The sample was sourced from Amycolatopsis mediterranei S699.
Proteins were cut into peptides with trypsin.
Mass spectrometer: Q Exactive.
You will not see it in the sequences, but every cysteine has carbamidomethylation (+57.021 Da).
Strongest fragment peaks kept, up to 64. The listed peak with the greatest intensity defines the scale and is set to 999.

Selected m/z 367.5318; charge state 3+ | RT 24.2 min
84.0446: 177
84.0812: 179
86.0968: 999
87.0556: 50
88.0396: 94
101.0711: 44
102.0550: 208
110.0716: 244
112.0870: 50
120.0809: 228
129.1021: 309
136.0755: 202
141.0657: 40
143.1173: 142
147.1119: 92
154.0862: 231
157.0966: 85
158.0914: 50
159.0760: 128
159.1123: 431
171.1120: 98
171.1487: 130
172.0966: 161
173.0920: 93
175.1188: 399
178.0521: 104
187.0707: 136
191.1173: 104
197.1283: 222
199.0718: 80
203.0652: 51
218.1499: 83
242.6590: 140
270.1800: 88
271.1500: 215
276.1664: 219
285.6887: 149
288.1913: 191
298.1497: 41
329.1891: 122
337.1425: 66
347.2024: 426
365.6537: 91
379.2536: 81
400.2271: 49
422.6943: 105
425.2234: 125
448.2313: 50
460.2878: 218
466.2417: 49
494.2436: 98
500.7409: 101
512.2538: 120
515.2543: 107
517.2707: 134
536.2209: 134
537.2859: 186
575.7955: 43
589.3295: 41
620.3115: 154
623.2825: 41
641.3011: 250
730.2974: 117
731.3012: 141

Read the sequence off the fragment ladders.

Taking the precursor at m/z 367.5318 with its charge of 3+, we get a neutral mass of 1099.574 Da.

Stepping through the y ions from the C-terminus, beginning from water plus a proton (19.018):
y1 175.1188: +156.1010 = R
y2 276.1664: +101.0476 = T
y3 347.2024: +71.0360 = A
y4 460.2878: +113.0854 = L/I
y5 589.3295: +129.0417 = E
MH+ exceeds the last y ion by 511.25, corresponding to a stretch that the mass alone does not identify

b series, N-terminal residue first, counted from a proton (1.007):
b2 271.1500: +270.1427 = a gap that fits N + R (order open)
b4 425.2234: +154.0734 = a gap that fits G + P (order open)
b5 512.2538: +87.0304 = S
b6 641.3011: +129.0473 = E

These steps get as far as [270.1427][154.0734]SELATR, leaving the gaps open. I and L are not distinguished.

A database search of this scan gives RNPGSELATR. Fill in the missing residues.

RN weighs 270.144, for the gap of 270.1427.
PG weighs 154.074, for the gap of 154.0734.
Calculated mass 1099.573 Da; observed 1099.574 Da.

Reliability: 99%
Annotation:
m/z 175.12: y_1
m/z 276.17: y_2
m/z 347.20: y_3
m/z 460.29: y_4
m/z 589.33: y_5
m/z 271.15: b_2
m/z 425.22: b_4
m/z 512.25: b_5
m/z 641.30: b_6
m/z 158.09: y_1-17
m/z 329.19: y_3-18
m/z 494.24: b_5-18
m/z 623.28: b_6-18
m/z 84.04: imm(E-18)
m/z 86.10: imm(L/I)
m/z 87.06: imm(N)
m/z 102.06: imm(E)
m/z 112.09: imm(R-17)